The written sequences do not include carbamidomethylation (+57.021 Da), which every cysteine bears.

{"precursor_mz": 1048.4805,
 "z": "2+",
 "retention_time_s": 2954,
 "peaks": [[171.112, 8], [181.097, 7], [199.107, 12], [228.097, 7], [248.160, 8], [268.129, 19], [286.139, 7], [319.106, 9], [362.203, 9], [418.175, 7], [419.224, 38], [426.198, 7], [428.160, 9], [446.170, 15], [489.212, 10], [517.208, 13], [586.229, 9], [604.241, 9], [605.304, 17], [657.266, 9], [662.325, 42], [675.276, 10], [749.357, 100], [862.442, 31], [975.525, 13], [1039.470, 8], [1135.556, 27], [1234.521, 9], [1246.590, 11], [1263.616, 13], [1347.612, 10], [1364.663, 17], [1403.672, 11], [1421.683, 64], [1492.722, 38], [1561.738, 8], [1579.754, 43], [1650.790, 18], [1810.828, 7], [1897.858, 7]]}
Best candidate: PTSCASAGTQCLISGWGNTK [99%]
Modifications: only the fixed ones
Calculated mass: 2094.9463 Da
Mass error: +0.1 ppm
Matched intensity: 98%
Cleavages seen: 17 of 19
Protein match: Serine protease 1 (PRSS1, P00760)
Species: Bos taurus
Neutral mass: 2094.946 Da
Residues the ladder does not order: P1-T2, T19-K20
Fragment ions:
248.160  y2+
362.203  y3+
419.224  y4+
605.304  y5+
662.325  y6+
749.357  y7+
862.442  y8+
975.525  y9+
1135.556  y10+
1263.616  y11+
1364.663  y12+
1421.683  y13+
1492.722  y14+
1579.754  y15+
1650.790  y16+
1810.828  y17+
1897.858  y18+
199.107  b2+
286.139  b3+
446.170  b4+
517.208  b5+
604.241  b6+
675.276  b7+
1234.521  b12+
1347.612  b13+
1246.590  y11-NH3+
1403.672  y13-H2O+
1561.738  y15-H2O+
181.097  b2-H2O+
268.129  b3-H2O+
428.160  b4-H2O+
586.229  b6-H2O+
657.266  b7-H2O+
171.112  a2+
418.175  a4+
489.212  a5+
1039.470  p-H2O++
319.106  internal SCA

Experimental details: Organism of origin: Homo sapiens. The digestion used trypsin. These are HCD spectra acquired on Orbitrap Fusion Lumos.